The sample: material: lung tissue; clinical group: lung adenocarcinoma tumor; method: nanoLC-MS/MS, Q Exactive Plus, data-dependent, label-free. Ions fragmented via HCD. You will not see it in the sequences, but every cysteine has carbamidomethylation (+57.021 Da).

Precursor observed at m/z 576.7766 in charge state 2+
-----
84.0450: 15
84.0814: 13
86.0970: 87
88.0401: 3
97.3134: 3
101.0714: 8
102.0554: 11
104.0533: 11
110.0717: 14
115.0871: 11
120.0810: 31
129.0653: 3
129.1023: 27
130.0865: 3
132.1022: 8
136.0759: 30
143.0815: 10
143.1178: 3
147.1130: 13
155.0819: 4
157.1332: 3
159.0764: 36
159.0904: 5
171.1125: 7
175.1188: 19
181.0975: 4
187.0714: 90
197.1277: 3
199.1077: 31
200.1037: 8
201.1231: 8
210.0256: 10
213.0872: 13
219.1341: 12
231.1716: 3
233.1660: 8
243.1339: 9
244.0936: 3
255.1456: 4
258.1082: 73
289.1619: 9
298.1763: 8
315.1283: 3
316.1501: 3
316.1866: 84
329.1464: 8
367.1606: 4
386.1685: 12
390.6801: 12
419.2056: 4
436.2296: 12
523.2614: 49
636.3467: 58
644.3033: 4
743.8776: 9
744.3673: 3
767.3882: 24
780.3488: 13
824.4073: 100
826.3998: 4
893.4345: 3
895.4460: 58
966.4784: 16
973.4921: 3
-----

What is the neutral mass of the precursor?
It comes to 1151.539 Da, via (m/z − 1.00728) × 2.

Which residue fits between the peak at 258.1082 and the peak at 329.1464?
For a gap of 71.0382, the match is alanine (A), with residue mass 71.0371.

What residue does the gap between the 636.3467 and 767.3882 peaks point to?
The peaks are 131.0415 apart, matching methionine (M) with residue mass 131.0405.

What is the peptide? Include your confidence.
DAAAGMLSFGGR, 99%

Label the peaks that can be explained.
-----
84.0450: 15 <?>
84.0814: 13 <?>
86.0970: 87 <imm. L/I>
88.0401: 3 <a1>
97.3134: 3 <?>
101.0714: 8 <int AG-CO>
102.0554: 11 <?>
104.0533: 11 <imm. M>
110.0717: 14 <?>
115.0871: 11 <int AA-CO>
120.0810: 31 <imm. F>
129.0653: 3 <int AG>
129.1023: 27 <?>
130.0865: 3 <?>
132.1022: 8 <?>
136.0759: 30 <?>
143.0815: 10 <int AA>
143.1178: 3 <?>
147.1130: 13 <?>
155.0819: 4 <?>
157.1332: 3 <?>
159.0764: 36 <a2>
159.0904: 5 <?>
171.1125: 7 <?>
175.1188: 19 <y1>
181.0975: 4 <?>
187.0714: 90 <b2>
197.1277: 3 <?>
199.1077: 31 <?>
200.1037: 8 <int AAG>
201.1231: 8 <int LS>
210.0256: 10 <?>
213.0872: 13 <?>
219.1341: 12 <?>
231.1716: 3 <?>
233.1660: 8 <?>
243.1339: 9 <?>
244.0936: 3 <?>
255.1456: 4 <?>
258.1082: 73 <b3>
289.1619: 9 <y3>
298.1763: 8 <?>
315.1283: 3 <?>
316.1501: 3 <?>
316.1866: 84 <?>
329.1464: 8 <b4>
367.1606: 4 <?>
386.1685: 12 <b5>
390.6801: 12 <?>
419.2056: 4 <y4-NH3>
436.2296: 12 <y4>
523.2614: 49 <y5>
636.3467: 58 <y6>
644.3033: 4 <?>
743.8776: 9 <?>
744.3673: 3 <?>
767.3882: 24 <y7>
780.3488: 13 <?>
824.4073: 100 <y8>
826.3998: 4 <?>
893.4345: 3 <?>
895.4460: 58 <y9>
966.4784: 16 <y10>
973.4921: 3 <?>
-----

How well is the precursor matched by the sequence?
The calculated m/z is 576.7769, so the error is -0.6 ppm.

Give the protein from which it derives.
Actin-related protein 2/3 complex subunit 1B (ARPC1B, O15143), residues 273 to 284.